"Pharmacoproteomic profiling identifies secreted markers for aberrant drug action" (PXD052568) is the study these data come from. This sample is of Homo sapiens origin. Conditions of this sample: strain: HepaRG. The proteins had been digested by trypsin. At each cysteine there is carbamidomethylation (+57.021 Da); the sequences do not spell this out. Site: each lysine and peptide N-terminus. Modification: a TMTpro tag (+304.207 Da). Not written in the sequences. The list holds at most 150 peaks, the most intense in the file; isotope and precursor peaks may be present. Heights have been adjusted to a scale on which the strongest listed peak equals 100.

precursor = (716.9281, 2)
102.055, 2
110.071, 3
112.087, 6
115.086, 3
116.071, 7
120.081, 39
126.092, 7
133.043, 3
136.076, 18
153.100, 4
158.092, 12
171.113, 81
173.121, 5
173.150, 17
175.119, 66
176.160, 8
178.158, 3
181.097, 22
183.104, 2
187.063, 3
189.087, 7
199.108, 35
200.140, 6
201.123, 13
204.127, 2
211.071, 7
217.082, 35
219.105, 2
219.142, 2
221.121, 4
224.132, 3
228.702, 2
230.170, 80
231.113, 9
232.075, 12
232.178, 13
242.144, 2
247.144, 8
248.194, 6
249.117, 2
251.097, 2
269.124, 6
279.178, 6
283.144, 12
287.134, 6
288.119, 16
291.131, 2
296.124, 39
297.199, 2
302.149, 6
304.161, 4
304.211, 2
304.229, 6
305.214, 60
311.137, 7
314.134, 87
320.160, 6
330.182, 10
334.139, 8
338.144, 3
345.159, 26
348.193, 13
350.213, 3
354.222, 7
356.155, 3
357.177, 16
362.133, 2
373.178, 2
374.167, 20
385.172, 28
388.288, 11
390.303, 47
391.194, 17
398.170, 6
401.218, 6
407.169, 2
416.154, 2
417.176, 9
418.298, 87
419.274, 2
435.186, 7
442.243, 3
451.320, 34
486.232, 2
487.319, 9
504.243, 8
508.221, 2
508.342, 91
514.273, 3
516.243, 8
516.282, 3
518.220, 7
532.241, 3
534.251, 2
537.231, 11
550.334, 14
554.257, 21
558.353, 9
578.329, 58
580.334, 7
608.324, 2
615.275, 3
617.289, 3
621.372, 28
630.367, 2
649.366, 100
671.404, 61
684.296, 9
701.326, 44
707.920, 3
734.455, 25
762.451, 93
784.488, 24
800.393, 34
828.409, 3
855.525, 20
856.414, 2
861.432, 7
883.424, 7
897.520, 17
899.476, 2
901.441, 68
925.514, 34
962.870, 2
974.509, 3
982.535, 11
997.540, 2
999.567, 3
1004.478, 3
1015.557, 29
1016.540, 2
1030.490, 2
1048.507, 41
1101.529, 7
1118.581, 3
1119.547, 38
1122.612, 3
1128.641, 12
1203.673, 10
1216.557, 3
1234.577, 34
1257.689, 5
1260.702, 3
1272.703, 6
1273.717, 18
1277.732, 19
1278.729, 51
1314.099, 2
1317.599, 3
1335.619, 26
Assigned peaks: y_1 +K 451.320; y_2 +G 508.342; y_3 +Y 671.404; y_4 +L 784.488; y_5 +A 855.525; y_6 +C 1015.557; b_1 +L 418.298; b_2 +C 578.329; b_3 +A 649.366; b_4 +L 762.451; b_5 +Y 925.514; b_6 +G 982.535; a_1 390.303; a_2 550.334; a_3 621.372; a_4 734.455; a_5 897.520; p-18^2 707.920; int(CAL) 345.159; int(ALY) 348.193; int(CALY) 508.221; imm(C(cam)) 133.043; imm(Y) 136.076; whole tag 305.214
Matches:
  LCALYGK (prob. 0.99)
Modified residues: only the fixed ones
Elemental formula: C53[13C]14H111N11[15N]4O16S
Calculated mass: 1431.8405 Da
Matched intensity: 38%
Bond coverage: 6 of 6
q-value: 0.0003
Protein match: Oxysterol-binding protein-related protein 1 (OSBPL1A, Q9BXW6)
Location: 768-774
Protein's organism: Homo sapiens
Order not shown by the fragments: none